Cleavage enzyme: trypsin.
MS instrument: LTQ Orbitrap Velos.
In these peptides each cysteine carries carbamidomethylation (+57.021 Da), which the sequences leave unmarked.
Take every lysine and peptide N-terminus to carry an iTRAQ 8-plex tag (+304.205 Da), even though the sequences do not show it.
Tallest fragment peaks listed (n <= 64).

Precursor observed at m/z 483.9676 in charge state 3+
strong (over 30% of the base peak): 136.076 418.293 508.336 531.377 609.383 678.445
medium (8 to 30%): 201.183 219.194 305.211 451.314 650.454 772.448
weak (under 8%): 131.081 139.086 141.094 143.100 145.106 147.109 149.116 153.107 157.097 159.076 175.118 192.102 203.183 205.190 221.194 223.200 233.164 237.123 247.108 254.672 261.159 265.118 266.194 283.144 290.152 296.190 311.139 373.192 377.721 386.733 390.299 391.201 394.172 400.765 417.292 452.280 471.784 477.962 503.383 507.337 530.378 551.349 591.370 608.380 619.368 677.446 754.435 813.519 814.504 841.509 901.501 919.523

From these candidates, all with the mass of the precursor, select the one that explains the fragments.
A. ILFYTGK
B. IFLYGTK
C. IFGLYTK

A

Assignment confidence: confident
Matched peaks: y1+ (451.31), y2+ (508.34), y2++ (254.67), y3+ (609.38), y4+ (772.45), y5+ (919.52), b1+ (418.29), b2+ (531.38), b3+ (678.45), b4+ (841.51), y3-H2O+ (591.37), y3-H2O++ (296.19), y4-H2O+ (754.44), y4-H2O++ (377.72), y5-H2O+ (901.50), a1+ (390.30), a2+ (503.38), a3+ (650.45), precursor-H2O+++ (477.96), int(TG-CO) (131.08), int(TG) (159.08), int(LF-CO) (233.16), int(YT-CO) (237.12), int(YT-H2O) (247.11), int(LF) (261.16), int(YT) (265.12), int(FY-CO) (283.14), int(FY) (311.14), imm Y (136.08), cleaved tag (305.21)